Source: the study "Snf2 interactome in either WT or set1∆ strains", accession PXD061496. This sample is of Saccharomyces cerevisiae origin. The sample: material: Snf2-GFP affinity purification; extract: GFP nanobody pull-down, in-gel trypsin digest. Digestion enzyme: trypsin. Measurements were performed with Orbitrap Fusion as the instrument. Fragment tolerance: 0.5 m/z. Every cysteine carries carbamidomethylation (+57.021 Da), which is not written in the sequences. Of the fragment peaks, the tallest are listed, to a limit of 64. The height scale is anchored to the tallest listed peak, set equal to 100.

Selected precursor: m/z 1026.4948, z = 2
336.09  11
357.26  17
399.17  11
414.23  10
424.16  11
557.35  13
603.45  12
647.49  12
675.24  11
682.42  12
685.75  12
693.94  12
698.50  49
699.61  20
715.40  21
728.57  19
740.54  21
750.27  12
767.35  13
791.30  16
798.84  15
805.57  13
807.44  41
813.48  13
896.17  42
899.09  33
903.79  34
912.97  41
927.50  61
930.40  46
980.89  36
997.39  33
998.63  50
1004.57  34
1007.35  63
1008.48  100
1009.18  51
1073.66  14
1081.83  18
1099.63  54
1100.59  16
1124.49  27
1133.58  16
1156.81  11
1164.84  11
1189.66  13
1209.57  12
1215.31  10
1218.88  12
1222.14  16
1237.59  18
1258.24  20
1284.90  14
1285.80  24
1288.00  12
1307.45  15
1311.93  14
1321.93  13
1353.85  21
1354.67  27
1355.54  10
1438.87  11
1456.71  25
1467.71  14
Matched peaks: 927.50 y9, 1099.63 y11, 698.50 y7, 896.17 y18²⁺, 807.44 b8-NH3, 1124.49 b11, 699.61 y7 isotope, 728.57 y15²⁺, 357.26 y3, 1100.59 y11 isotope, 1284.90 y13, 1467.71 b14, 813.48 y8, 767.35 b7, 750.27 b7-NH3, 1209.57 y12-H2O, 424.16 b3, 414.23 y4
Match: FLYGDGNGKGDNDNGLGPLK picked at isotope +1 (confidence 99%)
PTMs: none
Elemental formula: C89H135N25O31
Calculated mass: 2049.9756 Da
Bonds covered: 11 of 19
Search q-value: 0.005